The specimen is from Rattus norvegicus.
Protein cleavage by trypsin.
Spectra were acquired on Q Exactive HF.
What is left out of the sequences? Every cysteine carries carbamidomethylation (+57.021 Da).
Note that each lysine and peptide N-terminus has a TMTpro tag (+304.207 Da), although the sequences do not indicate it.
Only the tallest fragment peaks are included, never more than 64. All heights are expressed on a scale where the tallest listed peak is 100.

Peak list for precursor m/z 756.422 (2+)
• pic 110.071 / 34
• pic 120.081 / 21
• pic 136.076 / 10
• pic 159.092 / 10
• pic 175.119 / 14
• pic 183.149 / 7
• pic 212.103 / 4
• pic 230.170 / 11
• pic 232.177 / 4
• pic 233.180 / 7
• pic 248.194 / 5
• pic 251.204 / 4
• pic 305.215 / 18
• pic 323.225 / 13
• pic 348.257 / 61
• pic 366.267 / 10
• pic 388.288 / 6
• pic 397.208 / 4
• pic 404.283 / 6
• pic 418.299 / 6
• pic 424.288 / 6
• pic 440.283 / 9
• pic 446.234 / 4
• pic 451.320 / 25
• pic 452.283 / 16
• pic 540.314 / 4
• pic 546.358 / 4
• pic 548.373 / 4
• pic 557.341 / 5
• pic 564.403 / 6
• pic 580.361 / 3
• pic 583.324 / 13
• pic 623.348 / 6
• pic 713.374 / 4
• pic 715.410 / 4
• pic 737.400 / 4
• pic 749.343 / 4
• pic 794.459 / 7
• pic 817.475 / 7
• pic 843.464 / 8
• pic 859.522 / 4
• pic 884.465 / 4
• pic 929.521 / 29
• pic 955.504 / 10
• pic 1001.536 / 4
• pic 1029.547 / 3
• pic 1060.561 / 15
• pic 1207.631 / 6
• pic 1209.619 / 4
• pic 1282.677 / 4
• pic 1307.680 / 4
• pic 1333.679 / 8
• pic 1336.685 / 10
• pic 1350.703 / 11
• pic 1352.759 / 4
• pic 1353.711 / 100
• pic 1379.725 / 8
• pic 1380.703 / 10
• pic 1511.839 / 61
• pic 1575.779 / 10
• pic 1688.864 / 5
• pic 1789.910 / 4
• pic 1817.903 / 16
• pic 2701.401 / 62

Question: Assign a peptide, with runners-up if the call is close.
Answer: FMPGFAPLTAR (prob. 99%)

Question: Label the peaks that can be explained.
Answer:
F immonium 120.081
y1+ 175.119
tag ion 305.215
a1+ 424.288
b1+ 452.283
y5-NH3+ 540.314
y5+ 557.341
b2+ 583.324
b4+ 737.400
b5+ 884.465
y9+ 929.521
b6+ 955.504
y10+ 1060.561
prec+ 1511.839

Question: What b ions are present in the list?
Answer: b1, b2, b4, b5 and b6.

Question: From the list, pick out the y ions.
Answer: y1, y5, y9 and y10.

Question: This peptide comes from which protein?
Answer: Tubulin beta-3 chain (Tubb3, Q4QRB4), residues 266 to 276 (other genes whose proteins hold it: 2).